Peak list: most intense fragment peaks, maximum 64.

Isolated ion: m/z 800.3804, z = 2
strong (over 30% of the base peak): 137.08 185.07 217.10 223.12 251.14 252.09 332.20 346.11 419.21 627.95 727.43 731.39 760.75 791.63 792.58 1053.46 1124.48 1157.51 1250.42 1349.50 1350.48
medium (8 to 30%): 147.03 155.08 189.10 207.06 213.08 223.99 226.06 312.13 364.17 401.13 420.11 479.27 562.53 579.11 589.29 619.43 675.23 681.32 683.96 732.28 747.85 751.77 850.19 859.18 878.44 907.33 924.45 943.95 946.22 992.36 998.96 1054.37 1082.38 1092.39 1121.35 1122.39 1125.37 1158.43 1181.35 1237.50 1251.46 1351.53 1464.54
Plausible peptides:
  HLVEENC[Carbamidomethyl]EAVPHR[Label:13C(6)15N(4)], 99%
Modifications: carbamidomethylation on C7 and a heavy SILAC label on R13
Elemental formula: C60[13C]6H104N18[15N]4O22S
Theoretical neutral mass: 1598.7499 Da
Explained intensity: 39%
Bond coverage: 9 of 12
Protein: Protein arginine N-methyltransferase 7 (PRMT7, Q9NVM4)
Taxon: Homo sapiens
Order not fixed by the main ion series: H1-L2, C7-E8, P11-H12
Marked peaks:
- 251.14: b2
- 223.12: a2
- 1349.50: y11
- 1350.48: y11 13C
- 419.21: y3
- 1250.42: y10
- 791.63: parent-18^2
- 185.07: y1
- 332.20: b3-18
- 1251.46: y10 13C
- 992.36: y8
- 401.13: y3-18
- 1121.35: y9
- 589.29: y5
- 1181.35: b10
- 420.11: y3 13C
- 479.27: b4
- 878.44: y7
- 675.23: y11^2
- 1082.38: b9

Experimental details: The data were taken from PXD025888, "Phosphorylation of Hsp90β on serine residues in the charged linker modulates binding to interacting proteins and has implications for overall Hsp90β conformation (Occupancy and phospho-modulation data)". Sample: Homo sapiens. Instrument = Orbitrap Fusion. Low-resolution MS/MS; allow 0.5 m/z on fragment masses.